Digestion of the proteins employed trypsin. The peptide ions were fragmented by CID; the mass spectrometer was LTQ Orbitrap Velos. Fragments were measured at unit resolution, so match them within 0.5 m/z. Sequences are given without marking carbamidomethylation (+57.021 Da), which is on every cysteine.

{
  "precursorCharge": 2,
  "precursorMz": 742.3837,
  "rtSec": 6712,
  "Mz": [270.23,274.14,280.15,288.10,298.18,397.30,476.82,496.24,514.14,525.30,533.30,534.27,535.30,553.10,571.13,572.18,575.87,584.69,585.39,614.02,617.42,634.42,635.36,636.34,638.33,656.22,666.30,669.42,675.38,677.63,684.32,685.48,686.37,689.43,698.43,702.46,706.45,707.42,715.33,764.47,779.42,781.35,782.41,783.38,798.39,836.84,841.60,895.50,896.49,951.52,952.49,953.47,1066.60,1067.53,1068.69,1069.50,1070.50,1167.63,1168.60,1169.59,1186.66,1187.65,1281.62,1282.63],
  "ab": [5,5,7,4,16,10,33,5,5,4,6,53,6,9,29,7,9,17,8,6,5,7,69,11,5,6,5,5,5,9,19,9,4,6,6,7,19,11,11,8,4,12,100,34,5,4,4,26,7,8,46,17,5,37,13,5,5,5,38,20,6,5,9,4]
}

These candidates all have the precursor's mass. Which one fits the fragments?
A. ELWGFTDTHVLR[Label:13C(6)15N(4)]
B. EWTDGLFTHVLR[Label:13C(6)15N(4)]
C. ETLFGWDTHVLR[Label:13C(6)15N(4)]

The answer is B. How many b and y ions does each candidate match? 6 for A, 14 for B and 7 for C.

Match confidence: secure
Fragment ions:
298.18: y2+ +LR[Label:13C(6)15N(4)]
397.30: y3+ +V
534.27: y4+ +H
635.36: y5+ +T
782.41: y6+ +F
895.50: y7+ +L
952.49: y8+ +G
476.82: y8++
1067.53: y9+ +D
1168.60: y10+ +T
1186.66: b10+
280.15: y2-H2O+
617.42: y5-H2O+
764.47: y6-H2O+
575.87: y10-H2O++
514.14: b4-H2O+
571.13: b5-H2O+
684.32: b6-H2O+
1281.62: b11-H2O+
288.10: a2+
584.69: y10++ or b10-H2O++
535.30: y4+ isotope
636.34: y5+ isotope
685.48: b6-H2O+ isotope
783.38: y6+ isotope
896.49: y7+ isotope
953.47: y8+ isotope
1068.69: y9+ isotope
1169.59: y10+ isotope
1187.65: b10+ isotope
1282.63: b11-H2O+ isotope